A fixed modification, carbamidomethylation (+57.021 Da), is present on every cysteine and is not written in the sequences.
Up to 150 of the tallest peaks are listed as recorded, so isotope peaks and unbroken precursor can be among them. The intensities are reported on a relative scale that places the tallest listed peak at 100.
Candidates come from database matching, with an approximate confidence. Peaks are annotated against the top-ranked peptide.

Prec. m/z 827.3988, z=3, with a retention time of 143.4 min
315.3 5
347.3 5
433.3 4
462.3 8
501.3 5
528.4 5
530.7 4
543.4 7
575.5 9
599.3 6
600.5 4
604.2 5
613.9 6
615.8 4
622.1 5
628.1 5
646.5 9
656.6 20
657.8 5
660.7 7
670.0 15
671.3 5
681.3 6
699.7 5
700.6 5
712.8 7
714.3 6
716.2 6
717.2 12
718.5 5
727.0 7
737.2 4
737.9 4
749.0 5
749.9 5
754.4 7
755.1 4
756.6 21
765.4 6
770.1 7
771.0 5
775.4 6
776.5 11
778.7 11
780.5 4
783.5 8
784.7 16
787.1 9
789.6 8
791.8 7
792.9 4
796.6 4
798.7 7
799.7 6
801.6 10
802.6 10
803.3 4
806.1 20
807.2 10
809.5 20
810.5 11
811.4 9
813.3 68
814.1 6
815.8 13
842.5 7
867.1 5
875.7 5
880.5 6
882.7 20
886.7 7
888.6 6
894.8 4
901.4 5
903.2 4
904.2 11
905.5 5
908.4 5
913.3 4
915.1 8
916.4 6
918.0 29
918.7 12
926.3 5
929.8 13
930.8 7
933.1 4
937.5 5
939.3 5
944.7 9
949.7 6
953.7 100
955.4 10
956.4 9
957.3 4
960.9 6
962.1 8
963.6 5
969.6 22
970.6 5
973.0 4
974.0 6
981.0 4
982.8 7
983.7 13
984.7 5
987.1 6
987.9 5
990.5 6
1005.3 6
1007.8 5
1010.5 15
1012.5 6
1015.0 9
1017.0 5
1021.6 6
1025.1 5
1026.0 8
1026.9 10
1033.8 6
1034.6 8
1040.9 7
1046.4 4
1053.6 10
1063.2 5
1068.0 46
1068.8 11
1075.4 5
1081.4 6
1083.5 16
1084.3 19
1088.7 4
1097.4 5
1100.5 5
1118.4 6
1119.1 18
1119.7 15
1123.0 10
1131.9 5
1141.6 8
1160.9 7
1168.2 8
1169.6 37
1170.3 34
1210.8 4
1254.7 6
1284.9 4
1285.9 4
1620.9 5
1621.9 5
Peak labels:
315.3,y3
347.3,b3
462.3,b4
543.4,y5
575.5,b5
646.5,b6
656.6,y6
657.8,y6 isotope
756.6,y14++
776.5,b15++
882.7,y16++
904.2,b17-H2O++
918.0,y17++
929.8,y8
930.8,y8 isotope
944.7,y18-H2O++
953.7,y18++
969.6,b9 or b18++
983.7,y9-NH3
984.7,y9-NH3 isotope
1010.5,y19++
1068.0,y20++
1083.5,b20++
1119.1,b21++
1169.6,y22++
1254.7,b12
Possible sequences: {"(+43.01)-VGFDIAADHPMGPEASWLEVAPK": "80%"}

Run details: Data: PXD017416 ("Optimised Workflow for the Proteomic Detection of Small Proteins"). The origin of the sample is Bacillus subtilis subsp. subtilis str. 168. Recorded for this sample: strain: 168 trp+; material: cells; extract: Lys-C digest; method: LTQ Orbitrap Elite, CID. The peptide ions were fragmented by CID. The fragment scans are low resolution (about ±0.5 m/z).